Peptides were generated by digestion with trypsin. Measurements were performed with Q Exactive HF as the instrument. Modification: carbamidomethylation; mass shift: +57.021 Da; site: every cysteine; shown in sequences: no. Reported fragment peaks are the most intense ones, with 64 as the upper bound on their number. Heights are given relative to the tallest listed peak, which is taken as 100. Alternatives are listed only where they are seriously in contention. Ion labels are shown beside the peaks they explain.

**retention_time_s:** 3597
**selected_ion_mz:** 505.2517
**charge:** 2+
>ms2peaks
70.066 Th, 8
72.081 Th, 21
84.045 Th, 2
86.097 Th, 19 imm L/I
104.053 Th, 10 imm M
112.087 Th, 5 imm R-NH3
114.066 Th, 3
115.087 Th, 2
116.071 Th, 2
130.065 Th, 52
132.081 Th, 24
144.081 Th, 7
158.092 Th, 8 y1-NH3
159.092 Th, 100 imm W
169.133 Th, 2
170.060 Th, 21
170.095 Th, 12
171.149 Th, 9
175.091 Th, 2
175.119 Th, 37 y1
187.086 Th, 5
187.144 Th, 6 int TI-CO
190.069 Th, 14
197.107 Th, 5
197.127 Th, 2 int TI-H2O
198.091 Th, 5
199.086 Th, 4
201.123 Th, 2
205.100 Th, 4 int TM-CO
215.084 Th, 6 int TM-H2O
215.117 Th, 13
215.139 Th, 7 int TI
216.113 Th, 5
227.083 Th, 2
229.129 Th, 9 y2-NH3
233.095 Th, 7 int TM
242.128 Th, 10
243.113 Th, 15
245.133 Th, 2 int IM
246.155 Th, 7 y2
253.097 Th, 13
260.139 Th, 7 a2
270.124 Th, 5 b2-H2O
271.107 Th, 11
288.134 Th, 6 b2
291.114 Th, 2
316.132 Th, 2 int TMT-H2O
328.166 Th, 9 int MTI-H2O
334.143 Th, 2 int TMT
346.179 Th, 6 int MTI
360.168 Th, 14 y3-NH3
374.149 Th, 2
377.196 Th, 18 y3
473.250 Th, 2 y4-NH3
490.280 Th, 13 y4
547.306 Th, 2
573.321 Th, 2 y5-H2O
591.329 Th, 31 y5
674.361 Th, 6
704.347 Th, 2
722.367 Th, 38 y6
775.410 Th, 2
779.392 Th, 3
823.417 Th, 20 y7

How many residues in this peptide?
It contains 8 residues.

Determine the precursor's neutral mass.
1008.489 Da, found by subtracting 1.00728 from the m/z and multiplying the difference by 2.

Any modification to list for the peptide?
The answer is no.

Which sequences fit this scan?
{"WTMTIMAR": "firm"}

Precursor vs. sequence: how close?
The calculated m/z equals 505.2515; accordingly, the error equals +0.4 ppm.

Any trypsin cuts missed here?
There are none.